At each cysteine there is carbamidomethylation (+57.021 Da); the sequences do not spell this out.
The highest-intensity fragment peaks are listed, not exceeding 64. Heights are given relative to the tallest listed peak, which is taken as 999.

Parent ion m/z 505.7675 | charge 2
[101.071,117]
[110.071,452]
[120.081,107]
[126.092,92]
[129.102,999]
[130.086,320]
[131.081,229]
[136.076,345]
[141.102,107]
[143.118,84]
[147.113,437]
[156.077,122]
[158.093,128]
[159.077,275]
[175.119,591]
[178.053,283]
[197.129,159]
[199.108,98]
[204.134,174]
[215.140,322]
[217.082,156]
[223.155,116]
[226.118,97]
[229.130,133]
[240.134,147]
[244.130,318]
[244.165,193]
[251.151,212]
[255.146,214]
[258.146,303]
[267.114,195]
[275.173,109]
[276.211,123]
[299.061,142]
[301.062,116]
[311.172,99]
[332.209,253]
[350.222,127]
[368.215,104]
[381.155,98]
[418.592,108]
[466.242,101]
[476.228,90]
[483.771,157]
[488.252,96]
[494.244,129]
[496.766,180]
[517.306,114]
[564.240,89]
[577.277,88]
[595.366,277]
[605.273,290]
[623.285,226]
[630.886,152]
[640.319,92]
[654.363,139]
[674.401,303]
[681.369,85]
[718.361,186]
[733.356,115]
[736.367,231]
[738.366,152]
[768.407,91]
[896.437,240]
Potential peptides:
- ELNHEIQK: 99%
Share of listed intensity explained: 40%
Bonds covered: 6 of 7
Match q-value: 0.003
Protein: Lysine-specific demethylase 2B (Kdm2b, Q6P1G2)
Species: Mus musculus
Measured neutral mass: 1009.520 Da
Residues whose order the peaks leave open: E1-L2
Labelled peaks:
147.113  y(1)
275.173  y(2)
517.306  y(4)
654.363  y(5)
768.407  y(6)
494.244  b(4)
623.285  b(5)
736.367  b(6)
129.102  y(1)-H2O
130.086  y(1)-NH3
258.146  y(2)-NH3
476.228  b(4)-H2O
605.273  b(5)-H2O
718.361  b(6)-H2O
215.140  a(2)
466.242  a(4)
496.766  prec-H2O 2+
381.155  int(NHE)
101.071  immonium Q
110.071  immonium H

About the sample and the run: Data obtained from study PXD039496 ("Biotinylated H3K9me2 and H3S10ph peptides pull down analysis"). The origin of the sample is Mus musculus. The sample: strain: EGFP-SSC cell line; material: spermatogonial stem cell lysate; treatment: H3S10ph peptide bait; time: 48 h differentiation co-culture; extract: biotin-streptavidin peptide pull-down, on-bead digest. The enzyme used for digestion was trypsin. The instrument was Orbitrap Fusion Lumos. Peaks come from MaxQuant's processed lists, in which most multiply charged fragments are given as 1+.